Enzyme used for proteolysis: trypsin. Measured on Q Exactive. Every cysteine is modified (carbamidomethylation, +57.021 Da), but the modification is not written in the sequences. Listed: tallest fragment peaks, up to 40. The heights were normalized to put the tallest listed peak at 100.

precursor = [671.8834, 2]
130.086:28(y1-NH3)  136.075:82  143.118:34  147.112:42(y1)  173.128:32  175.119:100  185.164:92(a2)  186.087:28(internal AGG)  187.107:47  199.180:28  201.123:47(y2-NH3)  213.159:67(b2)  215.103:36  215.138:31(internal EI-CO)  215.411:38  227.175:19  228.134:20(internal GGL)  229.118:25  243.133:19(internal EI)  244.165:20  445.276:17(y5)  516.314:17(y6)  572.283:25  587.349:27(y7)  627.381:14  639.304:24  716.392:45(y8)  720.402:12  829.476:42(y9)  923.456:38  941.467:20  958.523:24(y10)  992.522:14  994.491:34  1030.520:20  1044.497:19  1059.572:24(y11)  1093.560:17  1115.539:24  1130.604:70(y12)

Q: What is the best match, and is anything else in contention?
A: LVATEIEAAGGLAK
Reliability: 0.99

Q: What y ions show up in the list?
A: y1, y5, y6, y7, y8, y9, y10, y11 and y12.

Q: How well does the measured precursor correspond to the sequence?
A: The mass error is +1.4 ppm, as the calculated m/z is 671.8825.

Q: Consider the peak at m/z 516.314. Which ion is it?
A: At m/z 516.314: y6, corresponding to the last 6 residues (AGGLAK), charge 1+.

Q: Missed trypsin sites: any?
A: No.